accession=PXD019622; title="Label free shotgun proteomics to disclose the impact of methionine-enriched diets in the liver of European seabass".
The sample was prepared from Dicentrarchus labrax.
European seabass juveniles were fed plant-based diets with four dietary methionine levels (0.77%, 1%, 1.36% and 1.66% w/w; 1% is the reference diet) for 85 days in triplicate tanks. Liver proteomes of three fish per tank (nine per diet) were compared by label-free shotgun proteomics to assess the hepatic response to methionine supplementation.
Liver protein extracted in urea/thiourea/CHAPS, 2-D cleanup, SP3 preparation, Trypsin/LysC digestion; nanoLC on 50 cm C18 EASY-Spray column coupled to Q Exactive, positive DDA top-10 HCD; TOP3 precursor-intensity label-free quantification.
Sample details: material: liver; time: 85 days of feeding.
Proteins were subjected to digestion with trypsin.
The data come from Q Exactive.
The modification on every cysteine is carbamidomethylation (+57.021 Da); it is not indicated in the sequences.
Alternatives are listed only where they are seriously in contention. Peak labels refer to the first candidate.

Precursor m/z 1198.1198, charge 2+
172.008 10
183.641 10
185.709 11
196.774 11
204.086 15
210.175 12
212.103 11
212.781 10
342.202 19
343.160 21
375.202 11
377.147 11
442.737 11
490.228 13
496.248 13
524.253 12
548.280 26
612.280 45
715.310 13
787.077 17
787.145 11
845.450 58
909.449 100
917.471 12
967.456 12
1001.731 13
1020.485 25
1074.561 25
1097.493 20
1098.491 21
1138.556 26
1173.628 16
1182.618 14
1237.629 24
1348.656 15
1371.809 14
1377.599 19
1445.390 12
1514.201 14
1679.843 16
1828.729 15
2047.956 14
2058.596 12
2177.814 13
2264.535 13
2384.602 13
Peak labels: 342.202 (b3); 375.202 (internal FGGL); 377.147 (internal DFGG); 548.280 (y5-CH4SO); 612.280 (y5); 845.450 (y8-CH4SO); 909.449 (y8); 917.471 (b9); 1020.485 (y9-NH3); 1074.561 (y10-CH4SO); 1138.556 (y10); 1173.628 (y11-CH4SO); 1237.629 (y11); 1348.656 (y12-NH3); 1679.843 (y15)
Best match: LLDFGGLSNLQVTQPTVGM(ox)NFK, probability 0.90
PTMs: oxidation on M19
Formula: C107H171N27O33S
Share of listed intensity explained: 50%
Backbone bonds with an ion: 7 of 21
Protein match: Small ribosomal subunit protein eS17 (zgc:114188, A0A8P4KQ87)
Position in protein: 108-129
Species: Dicentrarchus labrax
Precursor neutral mass: 2394.225 Da